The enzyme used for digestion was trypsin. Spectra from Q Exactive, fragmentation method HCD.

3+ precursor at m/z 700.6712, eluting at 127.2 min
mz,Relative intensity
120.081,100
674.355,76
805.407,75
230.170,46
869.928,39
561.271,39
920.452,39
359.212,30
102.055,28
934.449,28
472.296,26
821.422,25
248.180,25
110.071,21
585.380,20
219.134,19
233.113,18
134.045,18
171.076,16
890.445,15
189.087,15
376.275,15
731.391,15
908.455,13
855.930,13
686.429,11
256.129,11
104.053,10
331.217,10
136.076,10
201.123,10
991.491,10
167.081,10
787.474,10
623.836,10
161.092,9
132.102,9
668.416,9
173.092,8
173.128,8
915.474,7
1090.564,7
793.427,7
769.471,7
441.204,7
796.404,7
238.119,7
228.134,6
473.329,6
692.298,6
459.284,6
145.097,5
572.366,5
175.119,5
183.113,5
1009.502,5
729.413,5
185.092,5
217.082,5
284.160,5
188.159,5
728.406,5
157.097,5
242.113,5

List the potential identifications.
(tmt)-ELLTTMGDRFTDEEVD [0.99]

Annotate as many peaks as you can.
120.081 [F immonium], 805.407 [b12^2], 230.170 [intact tag], 869.928 [b13^2], 359.212 [b1], 102.055 [E immonium], 934.449 [b14^2], 472.296 [b2], 585.380 [b3], 233.113 [y2], 134.045 [y1], 189.087 [internal TD-CO], 686.429 [b4], 104.053 [M immonium], 331.217 [a1], 787.474 [b5], 623.836 [b9^2], 668.416 [b4-H2O], 1090.564 [b8], 769.471 [b5-H2O], 796.404 [b12-H2O^2], 217.082 [internal TD]